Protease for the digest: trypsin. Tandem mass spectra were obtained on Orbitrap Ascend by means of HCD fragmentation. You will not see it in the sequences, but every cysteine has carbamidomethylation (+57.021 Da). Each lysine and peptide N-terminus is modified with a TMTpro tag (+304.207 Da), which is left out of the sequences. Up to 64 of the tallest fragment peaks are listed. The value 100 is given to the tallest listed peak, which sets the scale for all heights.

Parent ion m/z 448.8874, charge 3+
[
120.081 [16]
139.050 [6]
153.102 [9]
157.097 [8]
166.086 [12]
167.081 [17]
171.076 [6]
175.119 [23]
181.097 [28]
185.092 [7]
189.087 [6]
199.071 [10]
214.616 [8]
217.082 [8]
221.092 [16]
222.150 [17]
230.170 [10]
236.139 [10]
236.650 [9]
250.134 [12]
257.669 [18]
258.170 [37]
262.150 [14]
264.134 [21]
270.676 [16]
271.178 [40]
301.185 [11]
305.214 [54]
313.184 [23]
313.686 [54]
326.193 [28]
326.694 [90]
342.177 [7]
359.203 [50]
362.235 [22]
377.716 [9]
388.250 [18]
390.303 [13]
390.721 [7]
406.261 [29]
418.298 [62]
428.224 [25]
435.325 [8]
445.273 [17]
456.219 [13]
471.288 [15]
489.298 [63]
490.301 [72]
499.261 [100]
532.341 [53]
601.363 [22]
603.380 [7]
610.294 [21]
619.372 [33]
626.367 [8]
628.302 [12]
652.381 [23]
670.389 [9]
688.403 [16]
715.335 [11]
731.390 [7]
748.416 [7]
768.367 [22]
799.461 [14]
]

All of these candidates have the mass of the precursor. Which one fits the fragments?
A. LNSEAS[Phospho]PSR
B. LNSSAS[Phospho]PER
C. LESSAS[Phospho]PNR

The peptide is LNSEAS[Phospho]PSR (A).

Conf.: 99%
Fragment annotation:
* 175.119 = y1
* 214.616 = y4-98(2+)
* 250.134 = y5-98(2+)
* 262.150 = y2
* 305.214 = tag ion
* 342.177 = y3-17
* 359.203 = y3
* 390.303 = a1
* 418.298 = b1
* 428.224 = y4-98
* 499.261 = y5-98
* 532.341 = b2
* 601.363 = b3-18
* 619.372 = b3
* 628.302 = y6-98
* 715.335 = y7-98
* 731.390 = b4-17
* 748.416 = b4